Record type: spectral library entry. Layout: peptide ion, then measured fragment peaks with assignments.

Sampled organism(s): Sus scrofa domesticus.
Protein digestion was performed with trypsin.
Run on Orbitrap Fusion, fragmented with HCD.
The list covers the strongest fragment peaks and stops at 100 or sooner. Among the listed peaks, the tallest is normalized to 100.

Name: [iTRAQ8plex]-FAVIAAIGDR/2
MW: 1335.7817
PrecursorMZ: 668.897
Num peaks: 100
110.072 2
130.098 2
136.076 3
139.087 5
141.094 7
143.102 11
145.100 6
145.110 4
147.110 8
149.117 5
157.097 3
157.134 2 internal-IA-CO
158.093 7 y1-NH3+
159.104 4
161.111 4
163.111 4
171.114 2 internal-AV
175.119 59 y1+
185.129 4 internal-IA
201.179 19
203.184 14
205.191 10
213.162 2 internal-VI
219.113 6
219.190 9
221.194 6
223.201 4
244.166 3
255.111 2
256.166 7 internal-IAA
273.121 6 y2-NH3+
277.137 3
284.197 6 internal-AVI
286.140 2 internal-IGD
290.148 3 y2+
301.119 2
303.127 2
304.225 5
305.132 4
305.208 9
313.187 3 internal-AAIG
318.182 8
330.141 13 y3-NH3+
341.256 2
347.168 7 y3+
355.235 8 internal-AVIA
359.029 2
368.237 3
376.204 3
389.219 2
402.195 2
403.755 2
404.200 4
404.271 2
424.282 14 a1+
426.271 7
431.268 2
443.225 8 y4-NH3+
451.324 4
452.276 36 b1+
460.253 10 y4+
474.265 2
495.320 5 a2+
502.304 4
514.261 3 y5-NH3+
522.312 2
523.314 25 b2+
531.289 9 y5+
573.341 6
585.300 3 y6-NH3+
586.311 2
588.323 2
594.388 5 a3+
602.327 22 y6+
620.356 2
621.379 2
622.383 23 b3+
698.387 2 y7-NH3+
715.411 24 y7+
735.467 10 b4+
752.378 3
806.504 9 b5+
814.480 19 y8+
865.470 2
877.543 7 b6+
885.517 43 y9+
895.500 3
1002.575 2
1014.576 2
1032.586 100
1114.594 3
1116.598 5
1118.605 9
1172.675 2
1174.678 2
1176.669 2
1188.676 7
1190.682 10
1192.689 9
1194.690 12
Confidence in the match: 0.99

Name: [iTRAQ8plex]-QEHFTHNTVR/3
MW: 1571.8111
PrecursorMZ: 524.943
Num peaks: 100
110.071 100 imm(H)
110.080 4
139.087 10
141.094 18
143.102 17
145.100 8
145.110 4
147.110 12
149.117 8
153.107 10
157.097 11
158.080 4
158.093 5 y1-NH3+
159.104 18
161.111 10
163.110 11
166.060 5
170.100 4
173.458 8
175.119 41 y1+
201.179 24
203.184 26
205.191 14
207.124 6
219.191 16
220.105 5
221.104 5
221.194 17
223.201 10
235.120 13
239.114 4
247.073 55
249.053 6
252.109 6
265.084 8
274.186 6 y2+
279.661 11
285.135 5
291.062 13
293.079 4
303.193 6
304.224 4
305.207 11
308.090 9
309.073 4
313.671 5 y5++
322.236 5
323.220 14
328.188 12
336.189 12
350.190 14 b3++
362.230 4
374.232 9
405.271 4 a1+
414.272 11
420.235 10
421.258 12
423.725 4 b4++
433.266 30 b1+
440.265 6
447.284 4
451.317 9
452.631 4
457.266 9
475.276 6
489.277 16 y4+
497.758 4
499.288 5
520.288 4
534.315 10 a2+
537.315 12
548.366 6
552.805 4
558.312 11
562.308 31 b2+
570.330 7
594.328 5
612.343 6
626.334 13 y5+
627.349 8
629.374 9
633.860 8
634.353 6
635.885 7
636.849 4
638.343 5
655.369 30
657.368 5
671.373 6 a3+
677.418 4
691.369 5
699.375 5 b3+
706.446 5
706.909 4
714.953 4
727.388 18 y6+
838.493 4
874.459 14 y7+
902.456 4
1120.598 4
Confidence in the match: 0.99

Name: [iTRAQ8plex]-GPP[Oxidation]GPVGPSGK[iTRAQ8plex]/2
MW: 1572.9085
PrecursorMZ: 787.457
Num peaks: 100
110.072 12
139.087 28
141.094 35
143.102 38
145.099 16
145.110 12
147.110 38
149.117 32
157.097 15
158.081 6
159.104 19
161.111 9
163.111 16
169.134 7
173.471 9
175.119 14
188.111 5
190.151 6
201.180 58
203.184 80
205.190 64
211.100 5
219.190 37
220.105 6
221.194 44
223.201 39
268.130 5 internal-PP[Oxidation]G
305.207 38
339.203 6
349.146 7
361.228 8
362.228 100 b1+
364.277 5
366.272 8
367.197 5 internal-P[Oxidation]GPV
388.280 7
418.292 19
424.222 5
433.264 6
436.255 10
451.312 21 y1+
459.284 7 b2+
464.251 10 internal-PP[Oxidation]GPV
502.308 6
508.335 35 y2+
521.276 10
529.254 6
558.323 7 y9++
567.292 10
569.302 17
606.847 41 y10++
623.366 5
629.349 18 b4+
675.912 9
677.410 5
689.381 5
692.420 28 y4+
698.388 5
722.432 6
748.430 5
749.443 54 y5+
754.950 7
768.402 8
769.390 54
770.404 13
780.394 6
797.478 15 a6+
810.424 17
825.473 15 b6+
850.574 6
882.504 11 b7+
883.489 5
908.489 22
945.564 19 y7+
965.506 5
966.521 6
1002.582 18 y8+
1046.609 10
1048.562 5 b9-H2O+
1049.546 9
1050.593 6
1051.544 8
1064.665 7
1065.700 12
1115.629 32 y9+
1155.724 6
1212.682 29 y10+
1251.708 6
1267.811 20
1268.812 32
1269.702 72
1353.748 7
1355.738 8
1406.864 6
1412.864 5
1424.898 6
1425.872 5
1426.846 6
1427.834 7
1431.830 5
Confidence in the match: 0.90

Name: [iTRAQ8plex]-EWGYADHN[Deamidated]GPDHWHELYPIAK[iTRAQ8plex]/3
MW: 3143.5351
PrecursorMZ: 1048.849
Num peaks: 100
110.071 39 imm(H)
136.076 9 imm(Y)
139.087 13
141.094 28
143.102 19
145.100 9
145.110 9
147.110 26
149.117 12
156.077 39
157.097 8
159.104 11
163.110 8
173.470 15
183.149 9
201.180 37
203.184 67
205.190 29
219.191 26
221.194 35
223.201 19
239.114 8
257.125 21
267.110 12
282.182 8
296.150 6
305.207 27
324.145 17
362.182 7 internal-HEL-H2O
370.211 8
380.192 7 internal-HEL
406.257 7 a1+
418.292 8
419.249 11
428.287 6
434.250 100 b1+
451.313 61 y1+
505.290 7
522.196 8
522.349 34 y2+
592.338 8 a2+
593.247 7
620.330 19 b2+
634.330 12
650.319 12
677.355 22 b3+
702.350 11
703.328 8
713.309 7
727.812 12
730.308 8
732.487 72 y4+
749.384 16
774.331 13 b11++
774.840 16 b11++ isotope
804.463 6
812.412 9
828.870 17
840.422 16 b4+
841.414 6
842.871 15 b12++
843.364 19
845.324 8
848.443 8 y11-NH3++
859.347 9
895.557 24 y5+
911.449 9 b5+
913.396 6
914.406 7
917.523 6
921.908 6
922.406 8
934.490 9
963.473 8
972.429 6
990.446 6
995.421 6 b14-H2O++
996.417 17
1004.431 7 b14++
1004.934 15 b14++ isotope
1008.625 8 y6+
1026.479 36 b6+
1050.526 7
1059.985 8
1065.446 9
1068.958 14 b15++
1069.451 21 b15++ isotope
1125.501 7 b16++
1126.005 11 b16++ isotope
1135.516 9
1137.669 8 y7+
1156.446 15
1163.523 7 b7+
1207.526 8
1269.533 10
1274.744 10 y8+
1275.729 7
1278.567 24 b8+
1397.588 8
1547.654 9 b11+
Confidence in the match: 0.98